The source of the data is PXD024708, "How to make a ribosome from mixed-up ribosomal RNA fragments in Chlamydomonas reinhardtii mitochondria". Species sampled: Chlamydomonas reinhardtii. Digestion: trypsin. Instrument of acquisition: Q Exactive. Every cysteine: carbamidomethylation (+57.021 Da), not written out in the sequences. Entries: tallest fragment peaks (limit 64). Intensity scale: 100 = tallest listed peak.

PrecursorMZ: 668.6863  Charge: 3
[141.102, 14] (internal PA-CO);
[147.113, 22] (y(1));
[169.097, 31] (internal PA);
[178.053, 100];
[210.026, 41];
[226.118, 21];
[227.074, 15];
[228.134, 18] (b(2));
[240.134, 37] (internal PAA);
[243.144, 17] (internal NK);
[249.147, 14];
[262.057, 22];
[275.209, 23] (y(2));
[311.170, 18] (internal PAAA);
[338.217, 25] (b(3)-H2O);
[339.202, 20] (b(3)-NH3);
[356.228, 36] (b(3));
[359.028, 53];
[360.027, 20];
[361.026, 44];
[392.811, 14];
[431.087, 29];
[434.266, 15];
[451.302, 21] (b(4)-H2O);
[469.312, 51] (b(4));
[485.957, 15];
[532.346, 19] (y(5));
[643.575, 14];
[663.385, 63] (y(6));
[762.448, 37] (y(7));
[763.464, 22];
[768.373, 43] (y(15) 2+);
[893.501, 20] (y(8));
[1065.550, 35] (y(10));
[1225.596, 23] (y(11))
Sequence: LNKLPAAACGDMVMASVKK (99%)
Error: +0.2 ppm
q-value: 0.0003
Source protein: Uncharacterized protein (CHLRE_04g211800v5, A8J9W0)
Species: Chlamydomonas reinhardtii
Measured neutral mass: 2003.037 Da
Order not shown by the fragments: L1-N2, P5-A8, G10-D11, A15-V17